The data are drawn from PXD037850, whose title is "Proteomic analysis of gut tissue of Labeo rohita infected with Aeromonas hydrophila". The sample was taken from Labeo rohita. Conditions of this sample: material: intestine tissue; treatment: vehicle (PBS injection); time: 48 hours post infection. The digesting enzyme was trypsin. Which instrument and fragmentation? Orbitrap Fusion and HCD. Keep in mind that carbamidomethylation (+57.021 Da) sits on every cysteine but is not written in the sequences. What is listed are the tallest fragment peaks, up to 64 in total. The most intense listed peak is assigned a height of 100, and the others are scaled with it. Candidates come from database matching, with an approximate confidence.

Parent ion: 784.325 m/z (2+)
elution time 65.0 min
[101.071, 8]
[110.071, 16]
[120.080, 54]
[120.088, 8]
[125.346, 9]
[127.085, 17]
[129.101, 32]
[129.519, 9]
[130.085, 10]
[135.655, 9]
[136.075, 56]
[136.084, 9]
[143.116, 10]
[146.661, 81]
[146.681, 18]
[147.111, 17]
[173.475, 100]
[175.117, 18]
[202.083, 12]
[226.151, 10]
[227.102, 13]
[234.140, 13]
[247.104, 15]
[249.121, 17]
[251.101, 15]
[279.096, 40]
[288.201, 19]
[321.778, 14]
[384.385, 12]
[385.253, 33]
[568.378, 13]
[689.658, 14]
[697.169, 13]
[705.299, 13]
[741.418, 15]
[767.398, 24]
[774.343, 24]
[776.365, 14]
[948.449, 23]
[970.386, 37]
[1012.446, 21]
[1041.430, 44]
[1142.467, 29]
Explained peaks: imm F at 120.080, y1-H2O at 129.101, y1-NH3 at 130.085, imm Y at 136.075, y1 at 147.111, y2 at 234.140, a2 at 251.101, b2 at 279.096, y8 at 970.386, y9 at 1041.430, y10 at 1142.467
Best hit: YDFTASEEDFESK (0.99)
Order not fixed by the main ion series: Y1-D2, S6-E11